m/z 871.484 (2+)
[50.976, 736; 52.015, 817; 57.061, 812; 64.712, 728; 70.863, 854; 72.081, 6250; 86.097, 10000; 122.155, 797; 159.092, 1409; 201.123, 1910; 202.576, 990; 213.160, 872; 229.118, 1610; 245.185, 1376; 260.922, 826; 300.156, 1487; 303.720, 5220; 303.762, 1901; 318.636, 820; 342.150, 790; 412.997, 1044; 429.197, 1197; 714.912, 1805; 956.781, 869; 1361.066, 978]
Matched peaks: 72.081 imm(V); 86.097 imm(L/I); 201.123 a2; 213.160 int VL; 229.118 b2; 245.185 y2; 300.156 b3; 429.197 b4
Peptide matches:
- DIAEVNSVLAGVETVLL, 0.80
Measured neutral mass: 1740.953 Da

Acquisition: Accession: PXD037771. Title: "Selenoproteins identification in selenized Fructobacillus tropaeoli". The sample was taken from Fructobacillus tropaeoli. Recorded for this sample: strain: CRL 2034; material: cell-free extract; medium: MRSf; time: 24 h growth; extract: size-exclusion chromatography selenium peak fraction, trypsin digest. Digestion of the proteins employed trypsin. Instrument used: Q Exactive HF. Fragmentation used: HCD.